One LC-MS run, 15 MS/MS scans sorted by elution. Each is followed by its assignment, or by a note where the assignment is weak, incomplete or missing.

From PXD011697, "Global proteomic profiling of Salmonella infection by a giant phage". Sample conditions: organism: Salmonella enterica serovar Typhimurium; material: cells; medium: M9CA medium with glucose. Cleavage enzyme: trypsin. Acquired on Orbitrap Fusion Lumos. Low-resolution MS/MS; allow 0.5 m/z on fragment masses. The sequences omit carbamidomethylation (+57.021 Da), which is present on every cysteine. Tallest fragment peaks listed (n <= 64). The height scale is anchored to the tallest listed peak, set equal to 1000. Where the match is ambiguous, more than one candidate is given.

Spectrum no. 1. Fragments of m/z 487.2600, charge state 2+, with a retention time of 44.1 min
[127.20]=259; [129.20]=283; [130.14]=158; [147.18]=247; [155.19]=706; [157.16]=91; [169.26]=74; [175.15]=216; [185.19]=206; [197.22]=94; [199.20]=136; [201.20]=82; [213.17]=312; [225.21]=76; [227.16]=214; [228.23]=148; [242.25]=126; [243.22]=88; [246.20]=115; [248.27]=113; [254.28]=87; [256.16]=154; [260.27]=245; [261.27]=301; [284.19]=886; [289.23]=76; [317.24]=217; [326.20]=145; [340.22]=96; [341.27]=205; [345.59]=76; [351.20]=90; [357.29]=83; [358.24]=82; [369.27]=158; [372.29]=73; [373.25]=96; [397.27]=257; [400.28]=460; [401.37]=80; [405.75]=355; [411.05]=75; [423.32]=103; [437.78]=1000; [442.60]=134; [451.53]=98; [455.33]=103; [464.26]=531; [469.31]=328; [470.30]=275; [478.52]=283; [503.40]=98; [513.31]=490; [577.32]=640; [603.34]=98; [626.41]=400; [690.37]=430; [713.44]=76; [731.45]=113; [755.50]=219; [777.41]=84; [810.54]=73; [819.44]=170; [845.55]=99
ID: no peptide assigned

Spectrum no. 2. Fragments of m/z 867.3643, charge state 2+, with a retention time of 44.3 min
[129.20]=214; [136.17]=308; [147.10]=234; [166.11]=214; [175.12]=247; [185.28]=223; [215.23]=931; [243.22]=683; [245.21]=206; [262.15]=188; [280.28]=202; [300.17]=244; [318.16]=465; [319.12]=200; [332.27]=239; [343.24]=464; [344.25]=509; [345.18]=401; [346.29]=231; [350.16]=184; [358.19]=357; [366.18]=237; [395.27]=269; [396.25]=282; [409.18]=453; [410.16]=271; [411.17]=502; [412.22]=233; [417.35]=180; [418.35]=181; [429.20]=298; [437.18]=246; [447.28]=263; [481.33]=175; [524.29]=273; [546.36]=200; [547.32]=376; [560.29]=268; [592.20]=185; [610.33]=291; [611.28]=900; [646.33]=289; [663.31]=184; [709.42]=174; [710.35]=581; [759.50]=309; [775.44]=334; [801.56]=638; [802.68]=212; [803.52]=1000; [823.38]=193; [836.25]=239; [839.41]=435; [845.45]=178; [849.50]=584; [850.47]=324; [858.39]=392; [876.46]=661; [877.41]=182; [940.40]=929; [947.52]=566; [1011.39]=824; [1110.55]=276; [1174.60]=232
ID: IEDSDYATEVSN[Deamidated]M[Oxidation]SR
Estimated confidence: almost certain
Chemical formula: C69H108N18O32S
Theoretical neutral mass: 1732.7098 Da
Error: +2.5 ppm
Matched intensity: 36%
Stretches of unproven order: I1-E2, S4-D5
Matched peaks: 175.12 y(1), 262.15 y(2), 409.18 y(3), 524.29 y(4), 611.28 y(5), 710.35 y(6), 839.41 y(7), 940.40 y(8), 1011.39 y(9), 1174.60 y(10), 243.22 b(2), 358.19 b(3), 560.29 b(5), 245.21 y(2)-NH3, 215.23 a(2), 858.39 p-H2O^2, 136.17 immonium Y

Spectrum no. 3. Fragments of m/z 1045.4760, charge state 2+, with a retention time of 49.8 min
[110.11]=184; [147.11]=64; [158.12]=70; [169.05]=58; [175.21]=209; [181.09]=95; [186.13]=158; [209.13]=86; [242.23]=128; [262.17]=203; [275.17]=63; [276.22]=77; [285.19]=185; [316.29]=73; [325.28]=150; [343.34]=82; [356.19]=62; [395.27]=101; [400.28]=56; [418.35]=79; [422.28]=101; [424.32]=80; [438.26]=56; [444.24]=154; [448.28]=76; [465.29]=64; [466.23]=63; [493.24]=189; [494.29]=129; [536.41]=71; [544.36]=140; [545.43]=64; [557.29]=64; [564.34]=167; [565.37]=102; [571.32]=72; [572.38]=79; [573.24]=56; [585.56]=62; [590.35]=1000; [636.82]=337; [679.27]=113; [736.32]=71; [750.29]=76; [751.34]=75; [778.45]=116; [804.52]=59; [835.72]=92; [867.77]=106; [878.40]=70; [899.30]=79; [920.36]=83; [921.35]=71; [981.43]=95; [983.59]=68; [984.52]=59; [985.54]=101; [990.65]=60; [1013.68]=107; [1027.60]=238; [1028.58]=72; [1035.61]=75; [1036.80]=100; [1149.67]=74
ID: NAVAHADVVLDCTDNM[Oxidation]ATR picked at isotope +1
Estimated confidence: almost certain
Chemical formula: C83H137N27O32S2
Theoretical neutral mass: 2087.9364 Da
Matched intensity: 40%
Stretches of unproven order: N1-A2, V9-L10, D11-N15, M16-A17
Matched peaks: 175.21 y(1), 276.22 y(2), 494.29 y(4), 867.77 y(15)^2, 186.13 b(2), 285.19 b(3), 356.19 b(4), 493.24 b(5), 564.34 b(6), 679.27 b(7), 778.45 b(8), 990.65 b(10), 590.35 y(5)-H2O, 169.05 b(2)-NH3, 465.29 a(5), 536.41 a(6), 110.11 immonium H

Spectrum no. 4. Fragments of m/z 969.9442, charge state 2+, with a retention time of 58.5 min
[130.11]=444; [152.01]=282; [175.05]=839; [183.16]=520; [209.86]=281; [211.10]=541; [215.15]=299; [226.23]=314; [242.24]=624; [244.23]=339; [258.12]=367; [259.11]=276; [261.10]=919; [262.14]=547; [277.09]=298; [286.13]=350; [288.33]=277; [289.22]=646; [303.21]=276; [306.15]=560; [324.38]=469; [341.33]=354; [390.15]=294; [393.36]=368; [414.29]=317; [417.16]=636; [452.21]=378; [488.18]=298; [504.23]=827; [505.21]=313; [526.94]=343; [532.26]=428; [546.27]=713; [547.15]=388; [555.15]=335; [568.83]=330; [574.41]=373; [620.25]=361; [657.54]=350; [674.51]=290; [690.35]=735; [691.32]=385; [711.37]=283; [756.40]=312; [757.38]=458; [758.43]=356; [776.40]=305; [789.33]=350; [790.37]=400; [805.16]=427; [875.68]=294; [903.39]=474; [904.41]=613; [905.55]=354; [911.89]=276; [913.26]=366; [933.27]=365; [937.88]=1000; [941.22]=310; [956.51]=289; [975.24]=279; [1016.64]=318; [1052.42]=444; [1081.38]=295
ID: EGTPIILYSCTGN[Deamidated]DNQR
Estimated confidence: more likely than not
Matched peaks: 175.05 y(1), 303.21 y(2), 417.16 y(3), 532.26 y(4), 805.16 y(7), 1052.42 y(9), 526.94 y(9)^2, 288.33 b(3), 956.51 b(9)-H2O

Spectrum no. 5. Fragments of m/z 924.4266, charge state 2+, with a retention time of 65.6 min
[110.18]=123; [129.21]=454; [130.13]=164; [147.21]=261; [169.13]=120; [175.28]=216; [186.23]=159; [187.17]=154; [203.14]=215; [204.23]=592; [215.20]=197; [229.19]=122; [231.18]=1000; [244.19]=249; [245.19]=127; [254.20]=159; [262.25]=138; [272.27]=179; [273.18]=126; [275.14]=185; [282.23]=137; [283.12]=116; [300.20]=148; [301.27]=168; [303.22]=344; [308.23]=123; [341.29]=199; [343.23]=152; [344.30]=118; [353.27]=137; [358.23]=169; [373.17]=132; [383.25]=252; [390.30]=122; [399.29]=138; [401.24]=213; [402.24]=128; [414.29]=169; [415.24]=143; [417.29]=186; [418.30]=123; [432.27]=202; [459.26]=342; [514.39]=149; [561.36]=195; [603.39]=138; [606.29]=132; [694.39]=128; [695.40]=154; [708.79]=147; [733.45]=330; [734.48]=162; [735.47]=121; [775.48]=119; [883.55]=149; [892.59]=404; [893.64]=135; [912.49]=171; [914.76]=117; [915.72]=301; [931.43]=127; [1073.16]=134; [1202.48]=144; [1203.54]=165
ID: [Delta:H(2)C(2)]-FGIDM[Oxidation]NTDHTLEEVGK
Estimated confidence: highly likely
Theoretical neutral mass: 1846.8407 Da
Error: -1.1 ppm
Matched intensity: 41%
Stretches of unproven order: F1-G2, I3-D4, N6-T7, T10-L11
Matched peaks: 147.21 y(1), 204.23 y(2), 303.22 y(3), 432.27 y(4), 561.36 y(5), 775.48 y(7), 912.49 y(8), 514.39 y(9)^2, 695.40 y(12)^2, 231.18 b(2), 459.26 b(4), 606.29 b(5), 129.21 y(1)-H2O, 186.23 y(2)-H2O, 414.29 y(4)-H2O, 203.14 a(2), 915.72 p-H2O^2, 110.18 immonium H

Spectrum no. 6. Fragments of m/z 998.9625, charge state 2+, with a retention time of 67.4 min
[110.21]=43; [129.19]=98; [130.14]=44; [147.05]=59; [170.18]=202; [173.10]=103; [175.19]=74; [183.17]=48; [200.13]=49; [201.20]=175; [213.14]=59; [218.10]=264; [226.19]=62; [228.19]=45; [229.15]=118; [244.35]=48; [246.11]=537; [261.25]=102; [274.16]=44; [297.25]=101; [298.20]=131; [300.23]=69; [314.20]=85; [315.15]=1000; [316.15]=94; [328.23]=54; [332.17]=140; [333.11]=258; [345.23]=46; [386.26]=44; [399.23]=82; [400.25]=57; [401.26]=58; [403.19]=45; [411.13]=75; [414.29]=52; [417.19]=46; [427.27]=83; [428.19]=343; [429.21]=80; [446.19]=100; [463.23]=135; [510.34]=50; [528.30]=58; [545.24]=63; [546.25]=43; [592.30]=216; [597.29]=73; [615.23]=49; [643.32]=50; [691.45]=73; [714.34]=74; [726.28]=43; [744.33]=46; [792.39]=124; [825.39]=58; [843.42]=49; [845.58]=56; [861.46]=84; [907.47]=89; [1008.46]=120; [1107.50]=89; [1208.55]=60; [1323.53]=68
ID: NMSIVEN[Deamidated]TVTDTVEMANK
Estimated confidence: almost certain
Chemical formula: C81H137N21O33S2
Theoretical neutral mass: 1995.9129 Da
Error: -1.2 ppm
Matched intensity: 61%
Stretches of unproven order: N1-M2
Matched peaks: 147.05 y(1), 261.25 y(2), 332.17 y(3), 463.23 y(4), 592.30 y(5), 691.45 y(6), 792.39 y(7), 907.47 y(8), 1008.46 y(9), 1107.50 y(10), 1208.55 y(11), 1323.53 y(12), 246.11 b(2), 333.11 b(3), 446.19 b(4), 545.24 b(5), 129.19 y(1)-H2O, 314.20 y(3)-H2O, 228.19 b(2)-H2O, 229.15 b(2)-NH3, 315.15 b(3)-H2O, 428.19 b(4)-H2O, 528.30 b(5)-NH3, 218.10 a(2)

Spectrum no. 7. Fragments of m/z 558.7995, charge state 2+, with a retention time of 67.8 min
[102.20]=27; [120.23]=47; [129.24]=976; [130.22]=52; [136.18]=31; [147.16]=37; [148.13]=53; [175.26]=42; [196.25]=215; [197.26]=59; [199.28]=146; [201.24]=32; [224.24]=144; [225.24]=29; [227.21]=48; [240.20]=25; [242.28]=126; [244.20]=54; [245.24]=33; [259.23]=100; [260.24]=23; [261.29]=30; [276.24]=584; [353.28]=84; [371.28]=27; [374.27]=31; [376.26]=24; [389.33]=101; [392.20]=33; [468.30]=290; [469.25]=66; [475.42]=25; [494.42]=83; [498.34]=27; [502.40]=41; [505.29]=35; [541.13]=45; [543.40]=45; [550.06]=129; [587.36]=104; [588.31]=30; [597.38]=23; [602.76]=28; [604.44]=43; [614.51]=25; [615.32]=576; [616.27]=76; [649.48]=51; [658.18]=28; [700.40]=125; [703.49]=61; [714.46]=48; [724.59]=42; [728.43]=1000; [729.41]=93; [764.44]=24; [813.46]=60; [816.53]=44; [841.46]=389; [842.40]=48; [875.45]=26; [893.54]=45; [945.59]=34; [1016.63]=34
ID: QLE[Dehydrated]DFLIKE
Estimated confidence: more likely than not
Also possible: QLED[Dehydrated]FLIKE [less likely]
Matched peaks for the first candidate: 148.13 y(1), 276.24 y(2), 389.33 y(3), 502.40 y(4), 649.48 y(5), 764.44 y(6), 875.45 y(7), 242.28 b(2), 353.28 b(3), 468.30 b(4), 615.32 b(5), 728.43 b(6), 841.46 b(7), 259.23 y(2)-NH3, 371.28 y(3)-H2O, 224.24 b(2)-H2O, 597.38 b(5)-H2O, 587.36 a(5), 700.40 a(6), 550.06 p-H2O^2, 120.23 immonium F, 469.25 b(4) isotope, 616.27 b(5) isotope, 729.41 b(6) isotope, 842.40 b(7) isotope

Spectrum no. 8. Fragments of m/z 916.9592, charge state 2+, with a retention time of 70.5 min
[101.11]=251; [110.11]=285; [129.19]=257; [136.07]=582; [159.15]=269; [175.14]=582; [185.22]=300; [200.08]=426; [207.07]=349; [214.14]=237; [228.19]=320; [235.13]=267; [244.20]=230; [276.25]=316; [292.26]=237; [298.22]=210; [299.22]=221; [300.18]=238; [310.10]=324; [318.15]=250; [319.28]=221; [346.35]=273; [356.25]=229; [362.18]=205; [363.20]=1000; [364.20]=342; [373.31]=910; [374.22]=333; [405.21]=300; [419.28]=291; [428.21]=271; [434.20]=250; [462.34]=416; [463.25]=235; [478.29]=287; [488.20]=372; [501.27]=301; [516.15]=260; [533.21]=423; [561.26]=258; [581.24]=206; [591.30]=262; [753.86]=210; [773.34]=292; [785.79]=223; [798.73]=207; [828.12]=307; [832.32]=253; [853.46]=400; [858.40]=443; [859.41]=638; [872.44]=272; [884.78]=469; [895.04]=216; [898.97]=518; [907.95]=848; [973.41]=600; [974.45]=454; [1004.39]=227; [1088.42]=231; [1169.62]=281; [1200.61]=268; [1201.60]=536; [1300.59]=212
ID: AYQVAVNLN[Deamidated]GNWQPTR picked at isotope +1
Estimated confidence: highly likely
Chemical formula: C81H122N24O25
Theoretical neutral mass: 1830.9013 Da
Matched intensity: 40%
Stretches of unproven order: A1-Y2, N7-L8, G10-W12
Matched peaks: 175.14 y(1), 276.25 y(2), 373.31 y(3), 501.27 y(4), 858.40 y(7), 973.41 y(8), 1200.61 y(10), 235.13 b(2), 363.20 b(3), 462.34 b(4), 533.21 b(5), 859.41 b(8), 356.25 y(3)-NH3, 516.15 b(5)-NH3, 207.07 a(2), 434.20 a(4), 136.07 immonium Y, 159.15 immonium W, 364.20 b(3) isotope, 374.22 y(3) isotope

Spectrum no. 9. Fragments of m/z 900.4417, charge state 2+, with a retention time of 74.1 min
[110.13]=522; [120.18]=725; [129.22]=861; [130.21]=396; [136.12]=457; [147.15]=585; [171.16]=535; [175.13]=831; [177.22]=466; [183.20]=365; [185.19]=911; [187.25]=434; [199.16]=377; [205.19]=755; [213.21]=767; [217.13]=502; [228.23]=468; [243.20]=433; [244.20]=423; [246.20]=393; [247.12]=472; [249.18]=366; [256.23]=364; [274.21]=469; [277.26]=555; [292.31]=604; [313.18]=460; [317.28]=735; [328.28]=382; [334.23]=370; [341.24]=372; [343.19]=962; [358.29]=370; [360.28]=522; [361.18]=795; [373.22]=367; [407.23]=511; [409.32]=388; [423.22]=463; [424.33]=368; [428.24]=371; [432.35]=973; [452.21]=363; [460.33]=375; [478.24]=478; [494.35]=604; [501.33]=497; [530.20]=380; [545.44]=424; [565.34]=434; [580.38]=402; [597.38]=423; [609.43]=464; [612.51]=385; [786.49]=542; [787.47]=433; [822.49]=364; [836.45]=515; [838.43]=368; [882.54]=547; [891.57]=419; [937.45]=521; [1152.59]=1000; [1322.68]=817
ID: GFSSVGLSQN[Deamidated]NYLDGLK
Estimated confidence: highly likely
Also possible: GFSSVGLSQNN[Deamidated]YLDGLK [less likely]
Chemical formula: C79H122N20O28
Theoretical neutral mass: 1798.8737 Da
Error: -2.7 ppm
Matched intensity: 32%
Stretches of unproven order: G1-F2, S4-V5, G6-L7, S8-Q9, N11-Y12, G15-L16
Matched peaks for the first candidate: 147.15 y(1), 317.28 y(3), 432.35 y(4), 545.44 y(5), 822.49 y(7), 937.45 y(8), 1152.59 y(10), 1322.68 y(12), 205.19 b(2), 292.31 b(3), 478.24 b(5), 274.21 b(3)-H2O, 361.18 b(4)-H2O, 177.22 a(2), 891.57 p-H2O^2, 120.18 immonium F, 136.12 immonium Y

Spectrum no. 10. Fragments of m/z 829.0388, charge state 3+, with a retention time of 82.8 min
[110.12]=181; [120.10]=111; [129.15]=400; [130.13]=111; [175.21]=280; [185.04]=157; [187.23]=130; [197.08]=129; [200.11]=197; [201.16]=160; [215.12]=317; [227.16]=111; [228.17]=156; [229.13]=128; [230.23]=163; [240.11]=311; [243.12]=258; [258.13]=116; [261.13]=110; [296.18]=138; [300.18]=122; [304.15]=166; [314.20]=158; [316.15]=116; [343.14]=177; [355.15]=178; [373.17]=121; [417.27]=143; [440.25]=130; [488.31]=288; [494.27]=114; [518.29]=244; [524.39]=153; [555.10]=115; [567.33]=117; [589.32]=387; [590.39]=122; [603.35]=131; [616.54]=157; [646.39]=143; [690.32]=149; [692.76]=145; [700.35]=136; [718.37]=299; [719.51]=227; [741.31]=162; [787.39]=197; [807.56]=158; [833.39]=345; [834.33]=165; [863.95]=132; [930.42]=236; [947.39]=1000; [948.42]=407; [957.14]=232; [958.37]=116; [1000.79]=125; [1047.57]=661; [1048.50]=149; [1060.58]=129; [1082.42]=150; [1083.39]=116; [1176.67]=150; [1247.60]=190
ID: MNEQDVYLISNESGADKCPEGK picked at isotope +1
Estimated confidence: more likely than not
Matched peaks: 718.37 y(6), 833.39 y(7), 417.27 y(7)^2, 589.32 y(11)^2, 646.39 y(12)^2, 129.15 y(1)-H2O, 316.15 y(3)-NH3, 228.17 b(2)-H2O, 700.35 y(6)-H2O or b(6)-NH3, 834.33 y(7) isotope

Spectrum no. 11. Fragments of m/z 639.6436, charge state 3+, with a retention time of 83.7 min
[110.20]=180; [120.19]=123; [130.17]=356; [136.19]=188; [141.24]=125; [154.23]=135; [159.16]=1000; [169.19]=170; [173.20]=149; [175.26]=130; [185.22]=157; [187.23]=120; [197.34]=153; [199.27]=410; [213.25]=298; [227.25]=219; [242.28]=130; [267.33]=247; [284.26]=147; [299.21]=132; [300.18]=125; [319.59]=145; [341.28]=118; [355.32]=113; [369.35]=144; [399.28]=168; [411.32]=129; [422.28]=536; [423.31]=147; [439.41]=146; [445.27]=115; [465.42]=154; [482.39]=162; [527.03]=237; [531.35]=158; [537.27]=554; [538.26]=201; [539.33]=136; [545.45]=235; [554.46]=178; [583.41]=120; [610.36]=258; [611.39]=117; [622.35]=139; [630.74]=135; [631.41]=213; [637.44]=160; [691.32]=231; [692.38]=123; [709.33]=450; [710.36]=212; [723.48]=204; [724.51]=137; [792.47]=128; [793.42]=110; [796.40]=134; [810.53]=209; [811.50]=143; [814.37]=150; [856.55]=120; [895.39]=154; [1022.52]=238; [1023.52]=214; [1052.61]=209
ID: APSLLQLSPDWATN[Deamidated]SCR
Estimated confidence: highly likely
Chemical formula: C82H129N23O28S
Theoretical neutral mass: 1915.9098 Da
Error: -0.4 ppm
Matched intensity: 47%
Stretches of unproven order: A1-P2, S3-L4, P9-D10, A12-T13, S15-C16
Matched peaks: 175.26 y(1), 422.28 y(3), 537.27 y(4), 709.33 y(6), 355.32 y(6)^2, 895.39 y(7), 554.46 y(9)^2, 169.19 b(2), 369.35 b(4), 482.39 b(5), 610.36 b(6), 723.48 b(7), 810.53 b(8), 1022.52 b(10), 445.27 b(9)-H2O^2, 631.41 b(12)-H2O^2, 141.24 a(2), 341.28 a(4), 691.32 y(6)-H2O or b(13)^2, 159.16 immonium W, 423.31 y(3) isotope, 538.26 y(4) isotope, 611.39 b(6) isotope, 710.36 y(6) isotope

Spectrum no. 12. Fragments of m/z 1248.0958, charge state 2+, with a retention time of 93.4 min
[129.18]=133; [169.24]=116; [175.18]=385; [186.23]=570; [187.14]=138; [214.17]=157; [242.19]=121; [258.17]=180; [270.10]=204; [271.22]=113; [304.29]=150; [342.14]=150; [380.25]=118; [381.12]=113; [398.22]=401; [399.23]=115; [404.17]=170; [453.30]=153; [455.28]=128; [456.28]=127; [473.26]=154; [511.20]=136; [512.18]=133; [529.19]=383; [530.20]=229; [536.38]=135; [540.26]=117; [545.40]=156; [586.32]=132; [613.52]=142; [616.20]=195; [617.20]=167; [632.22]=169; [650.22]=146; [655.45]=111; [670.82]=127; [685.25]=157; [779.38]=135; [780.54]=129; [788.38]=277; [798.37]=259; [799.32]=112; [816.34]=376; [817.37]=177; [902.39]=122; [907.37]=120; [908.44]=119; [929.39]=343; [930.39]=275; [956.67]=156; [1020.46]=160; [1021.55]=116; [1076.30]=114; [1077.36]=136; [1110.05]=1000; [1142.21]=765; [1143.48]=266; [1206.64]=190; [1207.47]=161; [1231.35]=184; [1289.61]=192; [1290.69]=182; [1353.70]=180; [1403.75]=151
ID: NVPN[Deamidated]GQMSSLIFGELQENTLM[Oxidation]R
Estimated confidence: more likely than not
Also possible: NVPNGQ[Deamidated]MSSLIFGELQENTLM[Oxidation]R [less likely]
Matched peaks for the first candidate: 175.18 y(1), 536.38 y(4), 779.38 y(6), 907.37 y(7), 1020.46 y(8), 1206.64 y(10), 1353.70 y(11), 214.17 b(2), 1289.61 b(12), 186.23 a(2), 398.22 a(4), 455.28 a(5), 1021.55 y(8) isotope, 1207.47 y(10) isotope, 1290.69 b(12) isotope

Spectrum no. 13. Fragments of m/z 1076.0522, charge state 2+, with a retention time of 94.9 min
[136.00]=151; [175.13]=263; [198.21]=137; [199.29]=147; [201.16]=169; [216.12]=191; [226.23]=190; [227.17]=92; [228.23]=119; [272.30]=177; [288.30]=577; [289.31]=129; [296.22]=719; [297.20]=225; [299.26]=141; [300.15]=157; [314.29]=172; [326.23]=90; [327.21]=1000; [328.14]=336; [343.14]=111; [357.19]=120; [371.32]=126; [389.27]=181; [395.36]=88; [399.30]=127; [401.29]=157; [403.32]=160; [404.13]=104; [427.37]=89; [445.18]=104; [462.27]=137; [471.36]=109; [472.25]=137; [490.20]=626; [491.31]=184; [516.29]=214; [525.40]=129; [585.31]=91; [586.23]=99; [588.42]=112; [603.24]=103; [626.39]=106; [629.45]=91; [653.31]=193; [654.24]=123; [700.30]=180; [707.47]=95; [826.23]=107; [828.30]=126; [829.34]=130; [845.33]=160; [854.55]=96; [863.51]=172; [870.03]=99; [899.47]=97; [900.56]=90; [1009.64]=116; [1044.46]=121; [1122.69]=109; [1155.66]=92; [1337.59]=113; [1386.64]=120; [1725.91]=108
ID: [Delta:H(2)C(2)]-DGKYYLTEQQAQAILDLR
Estimated confidence: highly likely
Theoretical neutral mass: 2150.1008 Da
Error: -5.1 ppm
Matched intensity: 38%
Stretches of unproven order: D1-K3, L6-E8, A11-A13
Matched peaks: 175.13 y(1), 288.30 y(2), 403.32 y(3), 516.29 y(4), 629.45 y(5), 899.47 y(8), 1155.66 y(10), 327.21 b(3), 490.20 b(4), 653.31 b(5), 1009.64 y(9)-H2O, 472.25 b(4)-H2O, 299.26 a(3), 462.27 a(4), 136.00 immonium Y, 491.31 b(4) isotope

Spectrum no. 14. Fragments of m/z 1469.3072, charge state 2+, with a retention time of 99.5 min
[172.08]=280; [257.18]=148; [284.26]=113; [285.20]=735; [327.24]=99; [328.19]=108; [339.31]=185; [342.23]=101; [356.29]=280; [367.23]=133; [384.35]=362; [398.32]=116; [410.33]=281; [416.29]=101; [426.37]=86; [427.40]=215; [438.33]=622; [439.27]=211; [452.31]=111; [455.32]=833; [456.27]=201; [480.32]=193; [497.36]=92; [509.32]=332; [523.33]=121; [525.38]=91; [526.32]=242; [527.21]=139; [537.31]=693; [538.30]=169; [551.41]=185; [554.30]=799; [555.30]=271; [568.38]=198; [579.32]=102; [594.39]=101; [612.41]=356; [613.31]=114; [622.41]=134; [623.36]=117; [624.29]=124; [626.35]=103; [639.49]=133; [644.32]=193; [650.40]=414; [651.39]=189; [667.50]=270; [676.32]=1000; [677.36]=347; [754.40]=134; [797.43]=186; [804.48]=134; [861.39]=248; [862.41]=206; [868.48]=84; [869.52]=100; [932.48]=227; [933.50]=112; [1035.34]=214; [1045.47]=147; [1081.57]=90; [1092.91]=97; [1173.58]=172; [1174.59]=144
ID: GNLVAVISN[Deamidated]GTAVLGLGNIGALAGKPVM[Oxidation]EGK
Estimated confidence: highly likely
Chemical formula: C128H221N35O41S
Theoretical neutral mass: 2936.6005 Da
Error: -0.2 ppm
Matched intensity: 70%
Stretches of unproven order: G1-N2, G10-I19, G20-A21, M28-K31
Matched peaks: 480.32 y(4), 579.32 y(5), 676.32 y(6), 804.48 y(7), 861.39 y(8), 932.48 y(9), 1045.47 y(10), 1173.58 y(12), 1035.34 y(22)^2, 172.08 b(2), 285.20 b(3), 384.35 b(4), 455.32 b(5), 554.30 b(6), 667.50 b(7), 754.40 b(8), 869.52 b(9), 367.23 b(4)-NH3, 438.33 b(5)-NH3, 537.31 b(6)-NH3, 650.40 b(7)-NH3, 1081.57 b(12)-NH3, 257.18 a(3), 356.29 a(4), 526.32 a(6), 639.49 a(7), 439.27 b(5)-NH3 isotope, 456.27 b(5) isotope, 538.30 b(6)-NH3 isotope, 555.30 b(6) isotope, 651.39 b(7)-NH3 isotope, 677.36 y(6) isotope, 933.50 y(9) isotope, 1174.59 y(12) isotope

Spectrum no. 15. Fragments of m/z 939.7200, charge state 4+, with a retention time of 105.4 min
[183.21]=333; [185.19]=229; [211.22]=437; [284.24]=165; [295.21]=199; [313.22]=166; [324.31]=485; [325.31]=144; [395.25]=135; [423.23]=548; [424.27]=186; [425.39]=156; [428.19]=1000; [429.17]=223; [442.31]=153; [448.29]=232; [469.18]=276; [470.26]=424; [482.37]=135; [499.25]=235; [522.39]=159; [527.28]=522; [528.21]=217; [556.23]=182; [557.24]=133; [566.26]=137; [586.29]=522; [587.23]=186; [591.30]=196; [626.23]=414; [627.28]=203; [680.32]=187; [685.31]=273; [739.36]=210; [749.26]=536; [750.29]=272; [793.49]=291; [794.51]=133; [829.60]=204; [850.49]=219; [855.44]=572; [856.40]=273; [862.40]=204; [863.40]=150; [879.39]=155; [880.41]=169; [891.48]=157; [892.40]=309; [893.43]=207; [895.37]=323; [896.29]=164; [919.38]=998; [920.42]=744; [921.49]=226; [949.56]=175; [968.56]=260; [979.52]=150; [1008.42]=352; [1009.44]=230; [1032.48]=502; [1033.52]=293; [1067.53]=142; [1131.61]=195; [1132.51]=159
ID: ALMM[Dioxidation]STNNILSPANGEPIIVPSQDVVLGLYYM[Oxidation]TR
Estimated confidence: less likely
Also possible: ALM[Dioxidation]MSTNNILSPANGEPIIVPSQDVVLGLYYM[Oxidation]TR [less likely]
Matched peaks for the first candidate: 423.23 y(3), 586.29 y(4), 749.26 y(5), 862.40 y(6), 919.38 y(7), 1032.48 y(8), 1131.61 y(9), 829.60 y(14)^2, 185.19 b(2), 895.37 b(8), 1008.42 b(9), 566.26 b(5) or y(9)^2, 424.27 y(3) isotope, 587.23 y(4) isotope, 750.29 y(5) isotope, 896.29 b(8) isotope, 920.42 y(7) isotope, 1009.44 b(9) isotope, 1033.52 y(8) isotope, 1132.51 y(9) isotope